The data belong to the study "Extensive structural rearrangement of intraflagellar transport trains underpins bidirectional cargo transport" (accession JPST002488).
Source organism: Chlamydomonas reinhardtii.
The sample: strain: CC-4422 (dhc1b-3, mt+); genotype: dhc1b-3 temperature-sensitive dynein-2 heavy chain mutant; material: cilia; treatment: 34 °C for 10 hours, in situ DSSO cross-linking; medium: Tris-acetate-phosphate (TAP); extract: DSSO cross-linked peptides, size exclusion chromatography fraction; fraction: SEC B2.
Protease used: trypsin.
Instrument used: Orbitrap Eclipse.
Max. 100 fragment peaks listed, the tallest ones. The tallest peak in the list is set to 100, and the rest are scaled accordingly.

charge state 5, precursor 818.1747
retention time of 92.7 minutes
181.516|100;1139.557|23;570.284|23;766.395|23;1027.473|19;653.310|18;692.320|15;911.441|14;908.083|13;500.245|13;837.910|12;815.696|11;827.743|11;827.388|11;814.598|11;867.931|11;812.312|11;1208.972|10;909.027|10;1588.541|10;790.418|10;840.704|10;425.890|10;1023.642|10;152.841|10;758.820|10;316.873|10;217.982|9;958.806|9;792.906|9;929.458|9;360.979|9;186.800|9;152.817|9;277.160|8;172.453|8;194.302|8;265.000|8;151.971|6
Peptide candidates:
- SLGQNPTEAELQDMISEVDADGNGTIDFPEFLM[+15.9949]LM[+15.9949]AR, 0.60
- other, 0.40
Precursor neutral mass: 4085.837 Da
Identified fragments:
500.245 → b5
570.284 → y9²⁺
653.310 → y5
692.320 → y11-H2O²⁺
766.395 → y6
827.388 → b8
1027.473 → b10
1139.557 → y9